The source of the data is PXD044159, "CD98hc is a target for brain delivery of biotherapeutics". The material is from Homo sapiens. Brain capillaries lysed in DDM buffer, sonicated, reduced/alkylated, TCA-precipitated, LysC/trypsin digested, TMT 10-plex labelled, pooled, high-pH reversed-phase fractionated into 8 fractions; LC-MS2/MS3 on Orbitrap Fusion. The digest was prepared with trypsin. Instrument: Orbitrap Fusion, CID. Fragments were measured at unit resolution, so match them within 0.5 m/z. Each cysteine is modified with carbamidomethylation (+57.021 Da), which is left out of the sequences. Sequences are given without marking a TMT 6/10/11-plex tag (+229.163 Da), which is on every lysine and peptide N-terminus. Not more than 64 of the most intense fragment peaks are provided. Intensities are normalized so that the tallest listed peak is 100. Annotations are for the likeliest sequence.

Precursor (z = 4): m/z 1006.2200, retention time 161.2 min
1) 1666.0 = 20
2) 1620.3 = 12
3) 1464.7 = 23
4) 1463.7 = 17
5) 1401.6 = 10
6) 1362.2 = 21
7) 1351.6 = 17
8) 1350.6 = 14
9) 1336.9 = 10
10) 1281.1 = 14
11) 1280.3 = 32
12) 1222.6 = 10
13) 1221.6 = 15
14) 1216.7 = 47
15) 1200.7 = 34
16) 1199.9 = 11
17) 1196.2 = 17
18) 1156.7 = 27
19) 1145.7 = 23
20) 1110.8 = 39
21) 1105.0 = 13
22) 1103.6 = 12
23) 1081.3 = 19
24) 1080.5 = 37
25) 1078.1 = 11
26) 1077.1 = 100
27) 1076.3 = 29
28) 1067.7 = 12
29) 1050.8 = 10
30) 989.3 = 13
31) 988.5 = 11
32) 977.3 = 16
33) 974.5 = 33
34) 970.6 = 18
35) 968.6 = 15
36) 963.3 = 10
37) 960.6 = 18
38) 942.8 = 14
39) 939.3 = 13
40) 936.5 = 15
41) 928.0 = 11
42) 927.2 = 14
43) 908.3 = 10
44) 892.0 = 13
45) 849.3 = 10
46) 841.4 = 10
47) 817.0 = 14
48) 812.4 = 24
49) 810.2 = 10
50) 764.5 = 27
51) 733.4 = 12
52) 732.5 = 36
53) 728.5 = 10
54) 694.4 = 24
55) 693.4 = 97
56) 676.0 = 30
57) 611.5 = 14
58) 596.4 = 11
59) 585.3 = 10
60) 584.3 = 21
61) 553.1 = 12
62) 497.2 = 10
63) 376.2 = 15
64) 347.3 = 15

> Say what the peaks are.
376.2 (y(1)); 596.4 (y(3)); 693.4 (y(4)); 347.3 (y(4)^2); 764.5 (y(5)); 817.0 (y(12)^2); 1156.7 (y(18)^2); 1199.9 (y(19)^2); 1280.3 (y(20)^2); 1336.9 (y(21)^2); 1401.6 (y(22)^2); 497.2 (b(3)); 584.3 (b(4)); 849.3 (b(7)); 936.5 (b(8)); 1221.6 (b(10)); 1350.6 (b(11)); 676.0 (b(11)^2); 1463.7 (b(12)); 732.5 (b(12)^2); 585.3 (b(4) M+1); 694.4 (y(4) M+1); 1222.6 (b(10) M+1)

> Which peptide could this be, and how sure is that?
PGLSPPASWVEICSCPTGYTGQFCESCAPGYK
Conf.: very high

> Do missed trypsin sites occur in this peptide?
No missed cleavages.

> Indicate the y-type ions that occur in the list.
y1, y3, y4, y5, y12, y18, y19, y20, y21 and y22.

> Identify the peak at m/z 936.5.
mz=936.5; ion=b(8); description=the first 8 residues (PGLSPPAS), charge 1+